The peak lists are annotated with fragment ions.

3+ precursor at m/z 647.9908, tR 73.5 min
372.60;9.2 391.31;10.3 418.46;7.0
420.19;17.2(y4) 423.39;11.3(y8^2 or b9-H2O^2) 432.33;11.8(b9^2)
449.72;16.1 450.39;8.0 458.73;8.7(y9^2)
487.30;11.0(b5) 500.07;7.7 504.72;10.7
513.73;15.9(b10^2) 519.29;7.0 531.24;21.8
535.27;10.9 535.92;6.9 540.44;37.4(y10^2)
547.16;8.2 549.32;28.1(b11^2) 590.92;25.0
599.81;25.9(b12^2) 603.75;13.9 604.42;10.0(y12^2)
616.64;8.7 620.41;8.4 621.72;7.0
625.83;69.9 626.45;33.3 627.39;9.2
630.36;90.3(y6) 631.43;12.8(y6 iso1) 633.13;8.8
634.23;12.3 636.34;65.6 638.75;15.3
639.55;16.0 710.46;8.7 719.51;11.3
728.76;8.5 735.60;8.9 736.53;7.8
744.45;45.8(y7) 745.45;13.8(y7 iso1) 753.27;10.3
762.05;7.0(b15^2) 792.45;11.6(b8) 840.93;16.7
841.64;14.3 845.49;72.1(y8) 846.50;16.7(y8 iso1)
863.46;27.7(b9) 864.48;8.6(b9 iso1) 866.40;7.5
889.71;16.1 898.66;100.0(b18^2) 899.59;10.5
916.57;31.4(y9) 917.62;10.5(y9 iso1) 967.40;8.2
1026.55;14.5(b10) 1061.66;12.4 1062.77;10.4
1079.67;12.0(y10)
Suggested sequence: DKSGVFTGAYATNPLSGEK
Estimated probability: 99%
Other candidates: none found
Formula: C85H132N22O30; Monoisotopic mass: 1940.9480 Da; Matched intensity: 53%; From protein: Leucine--tRNA ligase (leuS, A6QHU1); Organism: Staphylococcus aureus; Order not shown by the fragments: D1-V5, F6-T7, P14-L15, S16-E18

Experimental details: The sample is from Staphylococcus aureus subsp. aureus str. Newman. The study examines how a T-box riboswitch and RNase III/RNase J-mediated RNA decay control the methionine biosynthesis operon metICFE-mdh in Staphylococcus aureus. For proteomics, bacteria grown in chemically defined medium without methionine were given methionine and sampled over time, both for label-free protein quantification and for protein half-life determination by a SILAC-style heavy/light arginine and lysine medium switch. Sample conditions: strain: Newman; material: cells; medium: chemically defined medium without methionine; treatment: methionine addition after methionine deprivation; dose: 10 mM methionine; time: 240 min after methionine addition; method: Orbitrap Elite, label-free. Digestion protease: trypsin. MS2 fragmentation method: CID. Fragment tolerance: 0.5 m/z.